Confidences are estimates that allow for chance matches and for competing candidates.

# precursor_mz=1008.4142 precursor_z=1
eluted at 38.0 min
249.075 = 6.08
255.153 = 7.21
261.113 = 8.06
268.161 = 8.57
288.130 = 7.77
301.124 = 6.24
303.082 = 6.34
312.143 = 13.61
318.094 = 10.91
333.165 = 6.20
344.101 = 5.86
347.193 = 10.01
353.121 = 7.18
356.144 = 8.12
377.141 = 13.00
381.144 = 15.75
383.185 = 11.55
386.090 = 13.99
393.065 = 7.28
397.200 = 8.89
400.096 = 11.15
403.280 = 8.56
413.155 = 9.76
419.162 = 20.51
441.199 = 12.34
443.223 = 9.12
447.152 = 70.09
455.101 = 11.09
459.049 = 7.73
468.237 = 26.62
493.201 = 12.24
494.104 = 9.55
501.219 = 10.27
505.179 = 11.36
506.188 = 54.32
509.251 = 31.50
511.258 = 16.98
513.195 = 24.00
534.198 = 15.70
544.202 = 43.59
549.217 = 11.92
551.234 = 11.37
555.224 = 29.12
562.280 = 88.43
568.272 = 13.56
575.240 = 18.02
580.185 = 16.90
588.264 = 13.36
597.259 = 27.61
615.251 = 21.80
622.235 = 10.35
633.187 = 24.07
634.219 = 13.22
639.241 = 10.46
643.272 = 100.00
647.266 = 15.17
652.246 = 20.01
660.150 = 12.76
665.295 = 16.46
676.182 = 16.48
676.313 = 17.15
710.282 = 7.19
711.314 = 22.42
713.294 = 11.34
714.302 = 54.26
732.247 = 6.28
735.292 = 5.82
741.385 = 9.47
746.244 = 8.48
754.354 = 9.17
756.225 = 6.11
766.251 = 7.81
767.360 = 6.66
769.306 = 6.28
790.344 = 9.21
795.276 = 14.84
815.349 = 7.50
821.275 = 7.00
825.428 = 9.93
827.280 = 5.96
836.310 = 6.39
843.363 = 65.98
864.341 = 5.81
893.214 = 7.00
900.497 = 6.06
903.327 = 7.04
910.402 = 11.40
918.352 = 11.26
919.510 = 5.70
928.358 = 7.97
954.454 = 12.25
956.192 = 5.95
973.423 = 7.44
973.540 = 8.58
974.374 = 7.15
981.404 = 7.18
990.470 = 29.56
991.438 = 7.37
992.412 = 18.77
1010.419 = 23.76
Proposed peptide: AEMDPVAEF - 0.90
Theoretical neutral mass: 1007.4270 Da | Precursor error: -19.9 ppm | Bond coverage: 5 of 8 | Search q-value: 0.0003 | Organism: Homo sapiens
Assignments:
  643.27 b6+
  562.28 y5+
  447.15 b4+
  843.36 b8+
  714.30 b7+
  544.20 b5+
  419.16 a4+
  383.19 internal-DPVA
  790.34 y7-H2O+
  397.20 internal-PVAE
  268.16 internal-PVA
  815.35 a8+

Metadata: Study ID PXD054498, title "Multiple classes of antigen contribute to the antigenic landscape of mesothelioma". Organism(s): Homo sapiens. Protease: none. Instrument = Bruker Daltonics timsTOF series.